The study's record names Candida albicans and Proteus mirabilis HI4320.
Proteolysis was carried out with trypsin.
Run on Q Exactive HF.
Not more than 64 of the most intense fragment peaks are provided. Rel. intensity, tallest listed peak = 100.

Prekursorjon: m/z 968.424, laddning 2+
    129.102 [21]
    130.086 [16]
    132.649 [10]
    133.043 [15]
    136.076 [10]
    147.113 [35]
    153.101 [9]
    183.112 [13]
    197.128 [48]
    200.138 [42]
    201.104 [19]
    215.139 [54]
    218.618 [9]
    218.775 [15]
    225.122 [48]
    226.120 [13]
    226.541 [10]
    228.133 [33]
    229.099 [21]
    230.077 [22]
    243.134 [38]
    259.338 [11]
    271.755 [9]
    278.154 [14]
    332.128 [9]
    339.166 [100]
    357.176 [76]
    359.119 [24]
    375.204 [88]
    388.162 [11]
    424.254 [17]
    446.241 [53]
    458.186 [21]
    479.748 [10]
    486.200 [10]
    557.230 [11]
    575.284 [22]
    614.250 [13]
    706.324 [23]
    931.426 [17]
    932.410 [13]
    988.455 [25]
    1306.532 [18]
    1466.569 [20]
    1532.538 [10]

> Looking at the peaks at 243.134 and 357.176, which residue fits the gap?
Gap: 114.042 | Match: asparagine (N) | Residue mass: 114.043

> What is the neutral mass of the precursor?
1934.833 Da, i.e. (m/z − 1.00728) × 2.

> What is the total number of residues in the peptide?
The peptide is 18 residues long.

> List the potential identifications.
* ELNIC(cam)TGC(cam)GPGAMEAPMK | 0.99

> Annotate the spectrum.
129.102 is y1-H2O, 130.086 is y1-NH3, 133.043 is C(cam) immonium, 147.113 is y1, 200.138 is int LN-CO, 201.104 is int PM-CO, 215.139 is a2, 225.122 is b2-H2O, 228.133 is int LN, 229.099 is int PM, 243.134 is b2, 278.154 is y2, 332.128 is int AME, 339.166 is b3-H2O, 357.176 is b3, 375.204 is y3, 388.162 is int NIC(cam), 446.241 is y4, 486.200 is int PGAME, 575.284 is y5, 706.324 is y6, 931.426 is y9, 988.455 is y10

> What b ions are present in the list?
b2 and b3.

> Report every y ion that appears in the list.
y1, y2, y3, y4, y5, y6, y9 and y10.